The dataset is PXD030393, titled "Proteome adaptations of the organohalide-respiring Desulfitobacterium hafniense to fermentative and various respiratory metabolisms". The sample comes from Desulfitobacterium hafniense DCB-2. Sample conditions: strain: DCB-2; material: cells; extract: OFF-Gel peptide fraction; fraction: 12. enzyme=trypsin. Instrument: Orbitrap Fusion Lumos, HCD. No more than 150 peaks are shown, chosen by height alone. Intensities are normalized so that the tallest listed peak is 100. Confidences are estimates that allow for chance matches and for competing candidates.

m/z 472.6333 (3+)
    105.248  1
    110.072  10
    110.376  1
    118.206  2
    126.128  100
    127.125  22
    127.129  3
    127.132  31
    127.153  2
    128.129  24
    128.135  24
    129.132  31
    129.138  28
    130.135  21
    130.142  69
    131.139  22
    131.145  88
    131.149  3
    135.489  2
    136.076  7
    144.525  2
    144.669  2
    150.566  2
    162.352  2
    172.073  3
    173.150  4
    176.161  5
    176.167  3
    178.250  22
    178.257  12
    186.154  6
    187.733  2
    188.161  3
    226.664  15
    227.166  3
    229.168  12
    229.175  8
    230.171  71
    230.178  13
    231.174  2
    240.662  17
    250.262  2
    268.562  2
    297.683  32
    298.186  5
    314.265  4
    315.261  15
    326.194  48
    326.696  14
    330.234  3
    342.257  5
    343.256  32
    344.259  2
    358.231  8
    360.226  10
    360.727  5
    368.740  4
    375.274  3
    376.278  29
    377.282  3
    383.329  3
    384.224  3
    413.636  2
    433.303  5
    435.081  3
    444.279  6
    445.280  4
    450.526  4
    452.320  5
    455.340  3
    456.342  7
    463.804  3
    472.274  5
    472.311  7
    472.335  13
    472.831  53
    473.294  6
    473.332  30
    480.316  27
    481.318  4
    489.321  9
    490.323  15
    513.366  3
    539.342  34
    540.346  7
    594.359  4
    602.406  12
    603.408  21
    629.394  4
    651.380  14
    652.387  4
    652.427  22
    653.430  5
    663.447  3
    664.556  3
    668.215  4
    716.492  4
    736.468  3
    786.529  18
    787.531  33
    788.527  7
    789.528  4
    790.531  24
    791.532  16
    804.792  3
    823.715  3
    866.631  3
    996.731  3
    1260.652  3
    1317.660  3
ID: [+229.1629]-LHNGILYK[+229.1629]
Probability correct: 99%
Modifications: a TMT 6/10/11-plex tag on the N-terminus and a TMT 6/10/11-plex tag on K8 | Molecular formula: C61[13C]8H112N14[15N]2O15 | Error: +5.5 ppm | Explained intensity: 63% | Bond coverage: 7 of 7 | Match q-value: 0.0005 | Source protein: Radical SAM domain protein (Dhaf_4178, B8FTU4) | Position in protein: 367-374 | Stretches of unproven order: none
Identified fragments: 110.072 [H immonium], 126.128 [reporter], 127.125 [reporter], 127.129 [reporter], 127.132 [reporter], 128.129 [reporter], 128.135 [reporter], 129.132 [reporter], 129.138 [reporter], 130.135 [reporter], 130.142 [reporter], 131.139 [reporter], 131.145 [reporter], 131.149 [reporter], 136.076 [Y immonium], 172.073 [internal NG], 230.171 [tag ion], 231.174 [tag ion iso1], 240.662 [b2^2], 297.683 [b3^2], 298.186 [b3^2 iso1], 315.261 [a1], 326.194 [b4^2], 326.696 [b4^2 iso1], 343.256 [b1], 344.259 [b1 iso1], 376.278 [y1], 377.282 [y1 iso1], 452.320 [a2], 480.316 [b2], 481.318 [b2 iso1], 539.342 [y2], 540.346 [y2 iso1], 594.359 [b3], 651.380 [b4], 652.387 [b4 iso1], 652.427 [y3], 653.430 [y3 iso1]